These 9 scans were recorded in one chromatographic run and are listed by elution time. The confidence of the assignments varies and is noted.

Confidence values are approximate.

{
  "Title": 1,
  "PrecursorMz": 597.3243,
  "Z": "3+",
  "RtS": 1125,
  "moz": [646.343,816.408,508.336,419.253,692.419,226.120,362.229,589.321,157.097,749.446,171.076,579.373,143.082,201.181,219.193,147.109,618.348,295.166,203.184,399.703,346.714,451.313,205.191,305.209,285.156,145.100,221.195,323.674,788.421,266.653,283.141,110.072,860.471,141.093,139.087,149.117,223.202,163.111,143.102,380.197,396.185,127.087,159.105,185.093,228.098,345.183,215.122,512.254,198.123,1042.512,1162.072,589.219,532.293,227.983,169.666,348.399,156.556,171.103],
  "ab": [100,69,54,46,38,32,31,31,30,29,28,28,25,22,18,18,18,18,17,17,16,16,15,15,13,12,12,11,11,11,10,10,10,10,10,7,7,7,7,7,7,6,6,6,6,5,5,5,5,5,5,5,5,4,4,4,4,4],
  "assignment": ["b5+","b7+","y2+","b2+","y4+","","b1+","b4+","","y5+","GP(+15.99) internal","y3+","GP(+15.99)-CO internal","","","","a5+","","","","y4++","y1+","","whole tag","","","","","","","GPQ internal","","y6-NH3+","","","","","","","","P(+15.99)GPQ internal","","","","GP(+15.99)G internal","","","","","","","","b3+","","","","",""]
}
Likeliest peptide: (+304.21)-GGP(+15.99)GGP(+15.99)GPQGP(+15.99)AGK(+304.21), 0.75
Measured neutral mass: 1788.951 Da

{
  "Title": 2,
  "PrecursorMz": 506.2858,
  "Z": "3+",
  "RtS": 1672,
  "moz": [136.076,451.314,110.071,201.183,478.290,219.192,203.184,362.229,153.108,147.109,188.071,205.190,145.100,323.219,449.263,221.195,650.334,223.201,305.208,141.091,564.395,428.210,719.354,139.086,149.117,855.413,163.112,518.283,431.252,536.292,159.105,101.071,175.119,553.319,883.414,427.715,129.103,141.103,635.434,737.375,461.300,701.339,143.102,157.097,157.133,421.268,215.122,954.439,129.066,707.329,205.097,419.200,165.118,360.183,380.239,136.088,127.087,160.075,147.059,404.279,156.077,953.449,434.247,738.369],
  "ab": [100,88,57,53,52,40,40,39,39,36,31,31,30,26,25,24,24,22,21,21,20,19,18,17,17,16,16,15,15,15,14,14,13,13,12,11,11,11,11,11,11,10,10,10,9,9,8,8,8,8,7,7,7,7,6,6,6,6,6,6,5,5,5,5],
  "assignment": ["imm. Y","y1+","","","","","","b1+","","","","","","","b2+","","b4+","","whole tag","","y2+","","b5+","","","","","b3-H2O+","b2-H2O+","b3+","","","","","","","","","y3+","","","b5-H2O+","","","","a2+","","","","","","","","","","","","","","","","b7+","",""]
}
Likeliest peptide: (+304.21)-GSSNS(-18.01)YAIK(+304.21), 0.90
Monoisotopic mass: 1515.8507 Da; Precursor error: -9.9 ppm; Bonds covered: 8 of 8; Measured neutral mass: 1515.836 Da

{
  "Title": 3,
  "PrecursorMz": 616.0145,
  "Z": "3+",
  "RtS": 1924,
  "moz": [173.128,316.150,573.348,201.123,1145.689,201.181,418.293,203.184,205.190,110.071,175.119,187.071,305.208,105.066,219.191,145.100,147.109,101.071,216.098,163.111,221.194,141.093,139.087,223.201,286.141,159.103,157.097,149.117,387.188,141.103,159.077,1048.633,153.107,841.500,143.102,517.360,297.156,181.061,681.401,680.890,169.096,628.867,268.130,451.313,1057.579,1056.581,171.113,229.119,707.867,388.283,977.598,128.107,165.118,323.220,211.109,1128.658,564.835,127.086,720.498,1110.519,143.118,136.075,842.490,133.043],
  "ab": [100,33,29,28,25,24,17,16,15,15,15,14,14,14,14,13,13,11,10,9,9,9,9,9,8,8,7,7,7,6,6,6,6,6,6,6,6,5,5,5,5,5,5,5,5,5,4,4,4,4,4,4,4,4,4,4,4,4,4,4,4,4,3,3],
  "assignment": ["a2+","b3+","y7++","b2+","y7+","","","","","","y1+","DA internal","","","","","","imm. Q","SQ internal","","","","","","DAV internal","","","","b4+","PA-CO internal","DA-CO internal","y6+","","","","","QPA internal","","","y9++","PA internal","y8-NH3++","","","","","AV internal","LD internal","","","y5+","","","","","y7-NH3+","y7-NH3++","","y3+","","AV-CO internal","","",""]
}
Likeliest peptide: SLDAVSQPAQELK(+304.21)R, 0.99
Monoisotopic mass: 1845.0263 Da; Precursor error: -2.5 ppm; Bonds covered: 9 of 13; Measured neutral mass: 1845.022 Da

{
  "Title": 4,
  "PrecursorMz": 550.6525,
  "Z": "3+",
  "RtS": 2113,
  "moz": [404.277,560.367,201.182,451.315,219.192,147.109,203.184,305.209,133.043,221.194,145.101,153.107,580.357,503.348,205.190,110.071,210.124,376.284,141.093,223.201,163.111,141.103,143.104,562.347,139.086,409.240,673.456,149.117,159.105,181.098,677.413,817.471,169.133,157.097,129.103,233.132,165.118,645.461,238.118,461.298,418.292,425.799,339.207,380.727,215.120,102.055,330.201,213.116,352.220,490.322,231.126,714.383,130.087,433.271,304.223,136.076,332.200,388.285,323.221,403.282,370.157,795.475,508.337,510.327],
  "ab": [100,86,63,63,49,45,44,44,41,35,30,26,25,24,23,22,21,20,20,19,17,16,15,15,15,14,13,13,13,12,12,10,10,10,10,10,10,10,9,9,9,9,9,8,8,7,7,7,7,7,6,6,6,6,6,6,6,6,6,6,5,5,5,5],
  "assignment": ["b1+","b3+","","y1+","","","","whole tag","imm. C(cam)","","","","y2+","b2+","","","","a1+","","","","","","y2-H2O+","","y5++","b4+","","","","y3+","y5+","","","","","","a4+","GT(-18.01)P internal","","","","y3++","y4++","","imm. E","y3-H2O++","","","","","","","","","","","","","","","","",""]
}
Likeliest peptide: (+304.21)-VVGIC(+57.02)GT(-18.01)PEK(+304.21), 0.90
Monoisotopic mass: 1648.9432 Da; Precursor error: -4.5 ppm; Bonds covered: 9 of 9; Source protein: Prostaglandin reductase 2 (PTGR2, A0A452F659); Measured neutral mass: 1648.936 Da

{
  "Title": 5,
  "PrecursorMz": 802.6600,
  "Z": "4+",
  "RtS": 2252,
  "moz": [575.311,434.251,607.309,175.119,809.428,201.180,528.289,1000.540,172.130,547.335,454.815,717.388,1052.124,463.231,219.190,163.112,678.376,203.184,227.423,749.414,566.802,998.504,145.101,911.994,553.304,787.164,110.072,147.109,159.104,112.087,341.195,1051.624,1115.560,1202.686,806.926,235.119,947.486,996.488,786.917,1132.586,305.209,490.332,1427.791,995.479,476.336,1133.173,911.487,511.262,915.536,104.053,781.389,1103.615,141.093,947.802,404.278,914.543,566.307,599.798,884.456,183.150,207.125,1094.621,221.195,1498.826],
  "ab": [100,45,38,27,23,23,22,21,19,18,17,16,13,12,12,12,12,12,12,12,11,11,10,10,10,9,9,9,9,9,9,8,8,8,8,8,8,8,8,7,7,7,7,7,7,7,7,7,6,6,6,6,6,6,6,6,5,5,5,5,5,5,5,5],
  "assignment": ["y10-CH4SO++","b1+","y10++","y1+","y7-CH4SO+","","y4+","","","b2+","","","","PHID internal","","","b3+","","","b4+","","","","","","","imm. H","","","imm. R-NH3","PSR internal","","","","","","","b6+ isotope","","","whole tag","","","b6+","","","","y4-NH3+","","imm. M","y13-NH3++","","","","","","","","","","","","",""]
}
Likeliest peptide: (+304.21)-EIMAMN(+0.98)GNRPIPHIDPSRPM(+15.99)TPQQR, 0.35; alternatively (+304.21)-EIMAMN(+0.98)GNRPIPHIDP(+15.99)SRPMTPQQR, 0.25; alternatively (+304.21)-EIMAMN(+0.98)GNRPIPHIDPSRP(+15.99)MTPQQR, 0.20; alternatively (+304.21)-EIMAMNGNRPIPHIDPSRPM(+15.99)TPQQR with an M+1 precursor, 0.05
Measured neutral mass: 3206.611 Da

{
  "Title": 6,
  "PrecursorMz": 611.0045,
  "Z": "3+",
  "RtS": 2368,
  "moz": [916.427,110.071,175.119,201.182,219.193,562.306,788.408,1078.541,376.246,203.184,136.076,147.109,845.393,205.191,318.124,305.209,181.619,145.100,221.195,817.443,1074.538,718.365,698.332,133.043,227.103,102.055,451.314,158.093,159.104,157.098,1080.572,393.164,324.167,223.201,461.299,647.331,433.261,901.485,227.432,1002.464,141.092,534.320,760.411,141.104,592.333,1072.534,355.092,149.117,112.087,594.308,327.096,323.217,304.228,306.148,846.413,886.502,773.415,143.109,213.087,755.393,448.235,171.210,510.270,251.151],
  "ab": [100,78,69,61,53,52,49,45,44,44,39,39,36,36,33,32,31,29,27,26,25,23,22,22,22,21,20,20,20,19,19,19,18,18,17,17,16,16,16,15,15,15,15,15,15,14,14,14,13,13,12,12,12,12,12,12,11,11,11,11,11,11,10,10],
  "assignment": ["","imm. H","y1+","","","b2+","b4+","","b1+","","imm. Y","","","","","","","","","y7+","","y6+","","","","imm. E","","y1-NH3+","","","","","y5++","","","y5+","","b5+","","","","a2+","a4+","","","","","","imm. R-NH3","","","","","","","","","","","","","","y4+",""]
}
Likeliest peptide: (+304.21)-AE(+57.02)PELLVAHAYTR, 0.75
Measured neutral mass: 1829.992 Da

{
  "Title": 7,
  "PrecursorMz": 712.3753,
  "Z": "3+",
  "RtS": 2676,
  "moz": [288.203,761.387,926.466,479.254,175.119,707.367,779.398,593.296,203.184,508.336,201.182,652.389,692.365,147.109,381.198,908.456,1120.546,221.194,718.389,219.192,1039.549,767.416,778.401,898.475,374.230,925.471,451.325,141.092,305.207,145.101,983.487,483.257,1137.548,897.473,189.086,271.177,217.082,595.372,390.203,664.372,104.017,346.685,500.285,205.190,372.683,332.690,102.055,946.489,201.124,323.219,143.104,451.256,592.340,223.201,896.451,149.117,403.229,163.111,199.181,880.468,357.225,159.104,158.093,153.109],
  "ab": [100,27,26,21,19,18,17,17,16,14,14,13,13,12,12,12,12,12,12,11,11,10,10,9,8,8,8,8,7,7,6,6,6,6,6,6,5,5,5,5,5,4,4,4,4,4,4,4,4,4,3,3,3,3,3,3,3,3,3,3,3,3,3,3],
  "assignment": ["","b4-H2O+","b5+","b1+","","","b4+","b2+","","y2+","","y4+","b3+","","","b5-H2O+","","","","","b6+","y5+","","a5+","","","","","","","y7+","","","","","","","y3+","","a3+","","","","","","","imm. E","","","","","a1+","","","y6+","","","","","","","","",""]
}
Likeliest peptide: (+304.21)-C(+71.04)NVSFLLSEDGSGK(+304.21), 0.90
Monoisotopic mass: 2134.1190 Da; Precursor error: -7.0 ppm; Bonds covered: 12 of 13; Measured neutral mass: 2134.104 Da

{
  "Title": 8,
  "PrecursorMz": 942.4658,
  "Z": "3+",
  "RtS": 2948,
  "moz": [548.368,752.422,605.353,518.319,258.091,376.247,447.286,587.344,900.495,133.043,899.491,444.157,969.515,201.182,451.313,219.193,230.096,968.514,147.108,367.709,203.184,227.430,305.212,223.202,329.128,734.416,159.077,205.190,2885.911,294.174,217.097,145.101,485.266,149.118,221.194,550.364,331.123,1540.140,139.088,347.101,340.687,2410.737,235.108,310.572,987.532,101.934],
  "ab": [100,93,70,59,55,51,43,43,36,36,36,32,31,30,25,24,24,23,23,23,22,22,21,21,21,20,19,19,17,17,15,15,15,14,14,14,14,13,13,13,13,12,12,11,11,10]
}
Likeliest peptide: not identified
Measured neutral mass: 2824.376 Da

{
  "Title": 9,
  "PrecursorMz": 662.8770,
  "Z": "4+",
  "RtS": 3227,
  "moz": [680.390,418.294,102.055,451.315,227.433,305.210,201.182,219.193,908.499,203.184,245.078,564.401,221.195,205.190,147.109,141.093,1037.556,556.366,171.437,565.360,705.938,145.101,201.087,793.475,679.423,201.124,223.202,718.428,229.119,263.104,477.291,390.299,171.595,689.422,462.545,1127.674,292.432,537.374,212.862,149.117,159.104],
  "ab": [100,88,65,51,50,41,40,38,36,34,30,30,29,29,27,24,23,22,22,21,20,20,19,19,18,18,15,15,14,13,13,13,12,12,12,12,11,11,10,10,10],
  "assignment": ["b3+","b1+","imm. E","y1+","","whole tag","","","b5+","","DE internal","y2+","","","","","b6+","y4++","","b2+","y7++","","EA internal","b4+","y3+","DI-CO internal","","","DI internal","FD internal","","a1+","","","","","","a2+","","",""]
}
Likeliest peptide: (+304.21)-IFDIDEAEEGIK(+304.21)DLK(+304.21) with an M+1 precursor, 0.99
Monoisotopic mass: 2646.4884 Da; Bonds covered: 11 of 14; Measured neutral mass: 2647.479 Da (M+1 peak)

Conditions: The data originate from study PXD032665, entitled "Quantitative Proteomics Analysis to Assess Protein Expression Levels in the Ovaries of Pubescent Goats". The sample was taken from Capra hircus. Conditions of this sample: strain: Anhui white goat; material: ovary; itraq mix: prepubertal and pubertal ovaries. Peptides were generated by digestion with trypsin. Tandem mass spectra were obtained on Q Exactive HF.